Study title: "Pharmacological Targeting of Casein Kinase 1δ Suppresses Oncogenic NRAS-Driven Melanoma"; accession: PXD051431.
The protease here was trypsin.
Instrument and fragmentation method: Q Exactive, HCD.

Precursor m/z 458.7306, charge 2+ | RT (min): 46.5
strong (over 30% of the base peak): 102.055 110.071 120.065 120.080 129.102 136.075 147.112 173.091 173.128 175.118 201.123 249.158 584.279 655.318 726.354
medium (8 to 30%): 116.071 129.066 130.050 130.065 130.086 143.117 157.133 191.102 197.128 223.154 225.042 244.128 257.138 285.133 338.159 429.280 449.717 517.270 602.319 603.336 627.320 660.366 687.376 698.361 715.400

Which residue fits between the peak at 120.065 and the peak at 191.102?
Spacing 71.037 -> alanine (A), residue mass 71.037.

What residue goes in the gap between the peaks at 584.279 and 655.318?
The difference is 71.039, which corresponds to alanine (A), residue mass 71.037.

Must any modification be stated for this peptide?
Negative.

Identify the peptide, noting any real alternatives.
HFALDAAAT
How sure: almost certain, 99%

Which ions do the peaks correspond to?
110.071: Imm-H | 120.065: y1 | 173.091: y2-H2O | 120.080: Imm-F | 655.318: b6 | 726.354: b7 | 584.279: b5 | 102.055: y1-H2O | 285.133: b2 | 698.361: a7 | 449.717: precursor-H2O++ | 191.102: y2 | 257.138: a2 | 627.320: a6 | 244.128: y3-H2O | 338.159: b3-H2O

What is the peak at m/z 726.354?
Assignment for m/z 726.354: b7, i.e. the first 7 residues (HFALDAA), charge 1+.